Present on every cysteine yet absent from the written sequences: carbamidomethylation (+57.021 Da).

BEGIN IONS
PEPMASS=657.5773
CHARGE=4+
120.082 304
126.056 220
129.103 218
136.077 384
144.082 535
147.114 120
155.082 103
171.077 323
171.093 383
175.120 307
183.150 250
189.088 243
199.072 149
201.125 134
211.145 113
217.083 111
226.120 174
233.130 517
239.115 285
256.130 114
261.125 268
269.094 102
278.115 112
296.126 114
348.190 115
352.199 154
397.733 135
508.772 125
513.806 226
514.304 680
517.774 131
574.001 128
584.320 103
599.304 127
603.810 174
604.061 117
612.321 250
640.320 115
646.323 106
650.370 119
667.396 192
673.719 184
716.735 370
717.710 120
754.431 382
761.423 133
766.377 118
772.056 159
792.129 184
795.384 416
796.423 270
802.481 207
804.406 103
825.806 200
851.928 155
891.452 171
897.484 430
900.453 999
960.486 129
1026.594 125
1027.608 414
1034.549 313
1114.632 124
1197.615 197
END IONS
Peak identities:
- y1+, 175.120
- y5+, 667.396
- y7+, 897.484
- y8+, 1034.549
- y8++, 517.774
- y9+, 1197.615
- y9++, 599.304
- y12++, 795.384
- y13++, 851.928
- y14++, 900.453
- y15+++, 646.323
- y17+++, 717.710
- y18+++, 772.056
- y19+++, 804.406
- b2+, 217.083
- y5-NH3+, 650.370
- y8-H2O++, 508.772
- y14-H2O++, 891.452
- b2-H2O+, 199.072
- b3-H2O+, 296.126
- a2+, 189.088
- int(LTH), 352.199
- int(PYLTH), 612.321
- imm(F), 120.082
- imm(Y), 136.077
Best match: ESPYLTHPIFNMYHTEHELLR, 0.99
PTMs: none; Theoretical neutral mass: 2626.2638 Da; Precursor error: +6.2 ppm; Share of listed intensity explained: 41%; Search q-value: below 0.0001; Neutral mass: 2626.280 Da; Order not shown by the fragments: E1-S2, L5-T6, F10-M12, T15-E16, H17-L20

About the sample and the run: Organism(s): Arabidopsis thaliana. Conditions of this sample: strain: Col-0; genotype: wild type; material: seedlings (cotyledons); treatment: lincomycin; time: 6 days after sowing; extract: soluble protein fraction. The peptides result from digestion with trypsin. For these measurements the instrument was Q Exactive.